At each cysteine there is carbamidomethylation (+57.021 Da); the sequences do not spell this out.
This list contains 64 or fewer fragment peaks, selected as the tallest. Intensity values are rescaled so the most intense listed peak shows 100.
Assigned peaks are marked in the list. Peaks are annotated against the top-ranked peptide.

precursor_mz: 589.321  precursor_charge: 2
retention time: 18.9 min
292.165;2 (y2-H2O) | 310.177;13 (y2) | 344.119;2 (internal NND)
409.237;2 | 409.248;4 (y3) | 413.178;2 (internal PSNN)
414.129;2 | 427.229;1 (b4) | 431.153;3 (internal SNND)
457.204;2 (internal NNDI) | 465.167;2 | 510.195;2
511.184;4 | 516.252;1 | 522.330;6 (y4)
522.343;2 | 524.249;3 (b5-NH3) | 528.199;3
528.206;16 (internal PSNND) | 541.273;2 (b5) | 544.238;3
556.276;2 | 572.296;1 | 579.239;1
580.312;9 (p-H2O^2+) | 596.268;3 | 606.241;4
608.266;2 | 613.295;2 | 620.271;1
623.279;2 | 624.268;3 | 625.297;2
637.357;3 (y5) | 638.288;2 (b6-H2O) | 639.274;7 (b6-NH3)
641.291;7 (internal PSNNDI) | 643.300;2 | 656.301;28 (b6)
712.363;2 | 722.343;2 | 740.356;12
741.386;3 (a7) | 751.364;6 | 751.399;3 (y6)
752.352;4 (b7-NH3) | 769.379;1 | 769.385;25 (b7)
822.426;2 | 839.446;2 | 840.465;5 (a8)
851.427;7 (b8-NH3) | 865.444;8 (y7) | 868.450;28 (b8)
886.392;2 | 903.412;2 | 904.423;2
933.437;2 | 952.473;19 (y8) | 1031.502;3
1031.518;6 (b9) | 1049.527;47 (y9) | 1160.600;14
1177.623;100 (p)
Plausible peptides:
1) KPSNNDIVYK (99%)
Modified residues: none
Monoisotopic mass: 1176.6139 Da
Cleavages seen: 9 of 9
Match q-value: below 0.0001
Stretches of unproven order: none

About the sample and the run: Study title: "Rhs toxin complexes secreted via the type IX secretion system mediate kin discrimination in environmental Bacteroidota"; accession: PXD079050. The sample was taken from Chryseobacterium nematophagum. Conditions of this sample: material: culture supernatant (secreted proteins); time: overnight culture; extract: TCA precipitation. Peptides were produced with trypsin as the protease. Note that the instrument was timsTOF HT.